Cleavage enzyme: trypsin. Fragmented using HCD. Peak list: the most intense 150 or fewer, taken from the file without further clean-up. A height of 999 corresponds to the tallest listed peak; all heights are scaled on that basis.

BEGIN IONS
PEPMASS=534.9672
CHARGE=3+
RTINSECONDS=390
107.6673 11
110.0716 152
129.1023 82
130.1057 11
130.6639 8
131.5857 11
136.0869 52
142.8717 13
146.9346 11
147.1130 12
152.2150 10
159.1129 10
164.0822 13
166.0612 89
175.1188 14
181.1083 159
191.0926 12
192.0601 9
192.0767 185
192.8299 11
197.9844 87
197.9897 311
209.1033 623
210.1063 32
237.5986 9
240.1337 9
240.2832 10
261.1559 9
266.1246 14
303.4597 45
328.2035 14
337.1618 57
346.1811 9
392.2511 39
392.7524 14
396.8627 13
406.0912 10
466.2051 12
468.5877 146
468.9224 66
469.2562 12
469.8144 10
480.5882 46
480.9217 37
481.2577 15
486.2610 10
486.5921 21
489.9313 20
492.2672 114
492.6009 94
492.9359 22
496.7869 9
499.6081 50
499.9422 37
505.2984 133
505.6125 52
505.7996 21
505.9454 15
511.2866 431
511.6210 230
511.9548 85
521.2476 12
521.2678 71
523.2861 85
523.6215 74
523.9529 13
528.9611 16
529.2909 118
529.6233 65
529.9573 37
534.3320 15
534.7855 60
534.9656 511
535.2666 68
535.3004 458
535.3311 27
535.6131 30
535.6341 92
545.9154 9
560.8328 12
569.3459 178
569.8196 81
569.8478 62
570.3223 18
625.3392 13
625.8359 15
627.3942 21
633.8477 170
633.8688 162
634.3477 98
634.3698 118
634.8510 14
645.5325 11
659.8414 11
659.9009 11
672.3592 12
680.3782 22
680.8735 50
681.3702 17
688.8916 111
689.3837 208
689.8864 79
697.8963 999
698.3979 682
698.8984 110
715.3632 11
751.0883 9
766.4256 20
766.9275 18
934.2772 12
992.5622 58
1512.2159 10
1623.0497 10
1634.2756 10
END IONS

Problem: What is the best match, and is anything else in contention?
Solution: AHQEKPERPLRGGK
ID confidence: confident, 99%
Competing matches: none close

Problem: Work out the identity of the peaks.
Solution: y(12)^2+ 697.8963 | y(12)^2+ isotope 698.3979 | b(2) 209.1033 | precursor^3+ 534.9656 | precursor^3+ isotope 535.3004 | y(13)^3+ 511.2866 | y(13)^3+ isotope 511.6210 | y(12)-17^2+ 689.3837 | y(10)^2+ 569.3459 | y(11)^2+ 633.8688 | a(2) 181.1083 | H immonium 110.0716 | y(9)^2+ 505.2984 | y(11)^2+ isotope 634.3698 | precursor-17^3+ 529.2909 | y(12)-18^2+ 688.8916 | y(12)^2+ 2nd isotope 698.8984 | precursor^3+ 2nd isotope 535.6341 | y(13)^3+ 2nd isotope 511.9548 | y(1)-18 129.1023 | y(12)-17^2+ isotope 689.8864 | precursor-17^3+ isotope 529.6233 | y(10)^2+ isotope 569.8478 | y(9)-17 992.5622 | b(3) 337.1618 | y(7)^2+ 392.2511 | precursor-17^3+ 2nd isotope 529.9573 | b(2) isotope 210.1063 | y(6) 627.3942 | y(9)^2+ isotope 505.7996 | y(13)^2+ 766.4256 | y(13)^2+ isotope 766.9275 | precursor-18^3+ 528.9611 | y(7)^2+ isotope 392.7524 | internal HQ 266.1246 | b(4) 466.2051 | y(10)-17^2+ 560.8328 | b(2)-18 191.0926 | y(1) 147.1130 | y(1)-18 isotope 130.1057 | b(6)^2+ 346.1811 | y(9)-17^2+ 496.7869 | y(3) 261.1559